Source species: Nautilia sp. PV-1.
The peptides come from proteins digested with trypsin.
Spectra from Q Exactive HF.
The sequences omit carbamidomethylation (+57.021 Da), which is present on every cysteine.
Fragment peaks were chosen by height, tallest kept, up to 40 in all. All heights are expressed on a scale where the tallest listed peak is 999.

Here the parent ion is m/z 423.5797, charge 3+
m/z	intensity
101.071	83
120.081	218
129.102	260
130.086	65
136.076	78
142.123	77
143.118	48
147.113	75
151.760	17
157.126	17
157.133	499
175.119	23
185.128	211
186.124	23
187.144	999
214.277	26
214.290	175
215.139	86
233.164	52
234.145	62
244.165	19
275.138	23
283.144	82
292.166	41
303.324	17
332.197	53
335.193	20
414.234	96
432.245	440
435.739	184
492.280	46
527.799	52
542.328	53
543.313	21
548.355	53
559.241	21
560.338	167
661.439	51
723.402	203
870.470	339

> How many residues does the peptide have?
The peptide has 11 residues.

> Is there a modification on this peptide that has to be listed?
Modifications to report: none.

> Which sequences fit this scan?
TIAIFYKPTSK (very strong, 99%)

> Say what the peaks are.
147.113 is y1 +K | 234.145 is y2 +S | 335.193 is y3 +T | 432.245 is y4 +P | 560.338 is y5 +K | 723.402 is y6 +Y | 870.470 is y7 +F | 435.739 is y7++ | 492.280 is y8++ +I | 527.799 is y9++ +A | 215.139 is b2 +TI | 129.102 is y1-H2O | 130.086 is y1-NH3 | 414.234 is y4-H2O | 542.328 is y5-H2O | 543.313 is y5-NH3 | 187.144 is a2 | 157.133 is int IA-CO | 185.128 is int IA | 292.166 is int YK | 332.197 is int AIF | 120.081 is imm(F) | 136.076 is imm(Y)

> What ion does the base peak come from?
That peak, m/z 187.144, is a2: the first 2 residues (TI), charge 1+, minus CO.

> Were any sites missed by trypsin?
Count: 0.